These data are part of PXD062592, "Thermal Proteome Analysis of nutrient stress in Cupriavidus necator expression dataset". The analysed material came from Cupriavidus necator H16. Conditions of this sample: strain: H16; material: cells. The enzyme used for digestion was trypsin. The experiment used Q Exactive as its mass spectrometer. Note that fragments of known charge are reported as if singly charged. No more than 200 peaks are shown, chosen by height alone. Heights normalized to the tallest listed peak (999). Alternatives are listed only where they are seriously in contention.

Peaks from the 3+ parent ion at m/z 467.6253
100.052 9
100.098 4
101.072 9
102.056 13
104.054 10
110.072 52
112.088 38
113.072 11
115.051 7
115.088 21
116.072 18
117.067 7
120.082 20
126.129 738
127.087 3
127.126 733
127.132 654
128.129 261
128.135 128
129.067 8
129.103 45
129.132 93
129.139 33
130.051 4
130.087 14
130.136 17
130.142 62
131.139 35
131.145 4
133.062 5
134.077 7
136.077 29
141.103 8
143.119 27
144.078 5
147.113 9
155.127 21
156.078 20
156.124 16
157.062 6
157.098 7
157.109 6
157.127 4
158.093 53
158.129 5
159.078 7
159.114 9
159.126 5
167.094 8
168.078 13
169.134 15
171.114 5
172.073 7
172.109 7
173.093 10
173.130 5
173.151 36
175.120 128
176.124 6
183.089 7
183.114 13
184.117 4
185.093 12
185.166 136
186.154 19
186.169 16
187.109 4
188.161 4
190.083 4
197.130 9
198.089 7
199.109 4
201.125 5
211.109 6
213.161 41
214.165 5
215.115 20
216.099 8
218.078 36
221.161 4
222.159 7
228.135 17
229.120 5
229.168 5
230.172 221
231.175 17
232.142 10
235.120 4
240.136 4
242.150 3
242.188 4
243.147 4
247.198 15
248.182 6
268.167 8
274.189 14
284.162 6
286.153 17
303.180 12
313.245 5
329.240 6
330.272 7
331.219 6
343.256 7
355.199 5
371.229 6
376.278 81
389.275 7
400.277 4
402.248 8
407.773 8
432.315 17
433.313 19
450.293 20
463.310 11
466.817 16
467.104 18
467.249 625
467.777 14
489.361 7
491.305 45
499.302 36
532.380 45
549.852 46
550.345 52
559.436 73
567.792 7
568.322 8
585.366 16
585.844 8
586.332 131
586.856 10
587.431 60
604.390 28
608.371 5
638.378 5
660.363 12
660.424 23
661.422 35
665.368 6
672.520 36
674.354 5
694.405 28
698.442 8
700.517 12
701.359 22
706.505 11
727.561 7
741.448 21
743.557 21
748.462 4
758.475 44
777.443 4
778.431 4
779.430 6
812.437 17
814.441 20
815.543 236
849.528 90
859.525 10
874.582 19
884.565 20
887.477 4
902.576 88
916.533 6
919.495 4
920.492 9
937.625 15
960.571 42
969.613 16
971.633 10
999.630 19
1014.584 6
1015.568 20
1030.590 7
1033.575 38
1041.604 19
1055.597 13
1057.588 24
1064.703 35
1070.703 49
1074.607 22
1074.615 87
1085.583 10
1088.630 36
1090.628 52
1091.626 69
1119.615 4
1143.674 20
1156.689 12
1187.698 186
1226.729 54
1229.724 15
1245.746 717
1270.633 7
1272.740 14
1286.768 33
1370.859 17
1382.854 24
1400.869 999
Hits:
- [TMT6plex]-K[TMT6plex]IDSPVAGR (confidence 99%)
Mods: a TMT 6/10/11-plex tag on the N-terminus and a TMT 6/10/11-plex tag on K1; Mass error: -0.9 ppm; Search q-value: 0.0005; Source protein: Phosphate acetyltransferase (pta1, Q0K0Q8); Precursor neutral mass: 1399.854 Da
Fragment annotation: R-17 immonium at 112.088 | reporter at 126.129 | reporter at 127.126 | reporter at 127.132 | reporter at 128.129 | reporter at 128.135 | reporter at 129.132 | reporter at 129.139 | reporter at 130.136 | reporter at 130.142 | reporter at 131.139 | reporter at 131.145 | y1-18 at 157.109 | y1-17 at 158.093 | y1 at 175.120 | y1 13C at 176.124 | y2-17 at 215.115 | internal VAG at 228.135 | tag ion at 230.172 | tag ion 13C at 231.175 | y2 at 232.142 | internal PVA at 268.167 | internal SPV at 284.162 | y3-17 at 286.153 | y3 at 303.180 | internal SPVA at 355.199 | y4 at 402.248 | y5 at 499.302 | b6^2 at 549.852 | a1 at 559.436 | y6-18 at 568.322 | b7^2 at 585.366 | y6 at 586.332 | b1 at 587.431 | a2 at 672.520 | b2 at 700.517 | y7 at 701.359 | y8 at 814.441 | b3 at 815.543 | a4 at 874.582 | b4-18 at 884.565 | b4 at 902.576 | a5 at 971.633 | b5 at 999.630 | precursor at 1400.869